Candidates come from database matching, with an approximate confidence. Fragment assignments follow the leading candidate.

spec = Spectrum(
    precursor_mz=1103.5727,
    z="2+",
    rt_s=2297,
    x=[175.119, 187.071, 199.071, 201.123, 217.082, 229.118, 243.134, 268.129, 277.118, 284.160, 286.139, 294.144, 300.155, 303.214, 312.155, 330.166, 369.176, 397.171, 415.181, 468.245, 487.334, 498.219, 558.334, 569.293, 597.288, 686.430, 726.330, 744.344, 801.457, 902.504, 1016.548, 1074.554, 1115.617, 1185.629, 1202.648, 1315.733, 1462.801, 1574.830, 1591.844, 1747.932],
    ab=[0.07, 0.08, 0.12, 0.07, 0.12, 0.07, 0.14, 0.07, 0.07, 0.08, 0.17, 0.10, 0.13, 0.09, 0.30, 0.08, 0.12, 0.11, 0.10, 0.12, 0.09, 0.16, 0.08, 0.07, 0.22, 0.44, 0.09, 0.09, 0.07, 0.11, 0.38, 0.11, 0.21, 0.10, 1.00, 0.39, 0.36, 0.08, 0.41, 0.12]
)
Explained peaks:
- 303.214: y2 +RK
- 487.334: y4 +AL
- 686.430: y6 +AQ
- 801.457: y7 +D
- 902.504: y8 +T
- 1016.548: y9 +N
- 1115.617: y10 +V
- 1202.648: y11 +S
- 1315.733: y12 +I
- 1462.801: y13 +F
- 1591.844: y14 +E
- 1747.932: y16 +GV
- 217.082: b2 +ES
- 330.166: b3 +I
- 744.344: b7
- 1185.629: y11-NH3
- 1574.830: y14-NH3
- 199.071: b2-H2O
- 312.155: b3-H2O
- 498.219: b5-H2O
- 597.288: b6-H2O
- 726.330: b7-H2O
- 187.071: int EG
- 201.123: int SI
- 229.118: int VE
- 243.134: int IE
- 268.129: int EGV-H2O
- 277.118: int EF
- 286.139: int EGV
- 300.155: int IEG
- 415.181: int EGVE
Potential peptides:
1) ESIEGVEFISVNTDAQALRK	99%
PTMs: none; Formula: C95H156N26O34; Share of listed intensity explained: 87%; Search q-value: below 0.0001; Protein: Cell division protein FtsZ (ftsZ, B6ELH1); Neutral mass: 2205.131 Da

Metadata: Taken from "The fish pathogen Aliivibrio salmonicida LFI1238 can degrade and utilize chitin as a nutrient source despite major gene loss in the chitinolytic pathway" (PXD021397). Sample origin: Aliivibrio salmonicida LFI1238. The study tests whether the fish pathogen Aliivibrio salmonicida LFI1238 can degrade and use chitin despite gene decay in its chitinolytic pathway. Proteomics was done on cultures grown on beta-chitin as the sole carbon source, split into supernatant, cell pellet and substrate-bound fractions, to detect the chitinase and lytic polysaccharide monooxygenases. Sample details: strain: LFI1238; medium: minimal medium with 1% beta-chitin as sole carbon source; time: mid-exponential phase. The protease used was trypsin. Which instrument and fragmentation? Q Exactive and HCD.